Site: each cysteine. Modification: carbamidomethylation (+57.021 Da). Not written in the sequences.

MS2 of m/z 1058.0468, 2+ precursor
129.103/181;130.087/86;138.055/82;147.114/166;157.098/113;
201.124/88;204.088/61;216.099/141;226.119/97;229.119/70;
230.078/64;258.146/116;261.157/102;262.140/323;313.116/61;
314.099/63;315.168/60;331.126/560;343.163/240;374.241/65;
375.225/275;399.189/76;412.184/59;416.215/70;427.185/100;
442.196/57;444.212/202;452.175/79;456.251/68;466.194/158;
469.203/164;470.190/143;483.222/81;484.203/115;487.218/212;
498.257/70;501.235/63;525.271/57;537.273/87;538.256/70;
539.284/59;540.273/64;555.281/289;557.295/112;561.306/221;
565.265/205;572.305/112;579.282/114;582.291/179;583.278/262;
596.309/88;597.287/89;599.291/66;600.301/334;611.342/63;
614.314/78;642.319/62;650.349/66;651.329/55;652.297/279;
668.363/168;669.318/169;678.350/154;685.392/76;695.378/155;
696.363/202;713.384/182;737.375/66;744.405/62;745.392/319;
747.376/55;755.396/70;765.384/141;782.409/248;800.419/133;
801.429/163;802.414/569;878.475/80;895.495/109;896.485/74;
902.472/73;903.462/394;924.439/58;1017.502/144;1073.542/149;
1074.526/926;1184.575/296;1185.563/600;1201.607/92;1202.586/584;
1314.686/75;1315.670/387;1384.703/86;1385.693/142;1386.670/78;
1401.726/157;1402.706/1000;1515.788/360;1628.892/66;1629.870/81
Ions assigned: 147.114 [y1 +K] | 262.140 [y2 +N[Deamidated]] | 375.225 [y3 +I] | 561.306 [y4 +W] | 745.392 [y6 +PS] | 802.414 [y7 +G] | 903.462 [y8 +T] | 1017.502 [y9 +N] | 1074.526 [y10 +G] | 1202.586 [y11 +Q] | 1315.670 [y12 +I] | 1402.706 [y13 +S] | 1515.788 [y14 +L] | 157.098 [b2 +GV] | 258.146 [b3 +T] | 487.218 [b5 +ND] | 600.301 [b6 +L] | 713.384 [b7 +L] | 800.419 [b8 +S] | 130.087 [y1-NH3] | 1184.575 [y11-H2O] | 1185.563 [y11-NH3] | 1384.703 [y13-H2O] | 469.203 [b5-H2O] | 470.190 [b5-NH3] | 582.291 [b6-H2O] | 583.278 [b6-NH3] | 695.378 [b7-H2O] | 696.363 [b7-NH3] | 782.409 [b8-H2O] | 895.495 [b9-H2O] | 896.485 [b9-NH3] | 129.103 [a2] | 572.305 [a6] | 685.392 [a7] | 201.124 [int. VT] | 216.099 [int. TN] | 229.119 [int. DL] | 230.078 [int. ND] | 313.116 [int. TND-H2O] | 315.168 [int. VTN] | 331.126 [int. TND] | 343.163 [int. NDL] | 444.212 [int. TNDL] | 456.251 [int. NDLL]
Matches: {"GVTNDLLSIQGNTGPSWIN[Deamidated]K": "confident, 99%"}
PTMs: deamidation on N19; Share of listed intensity explained: 68%; Bonds covered: 16 of 19; Order taken from the database: G1-V2, N4-D5, P15-S16

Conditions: Sample source (organism): Homo sapiens. The peptides come from proteins digested with trypsin. Method used for fragmentation: HCD.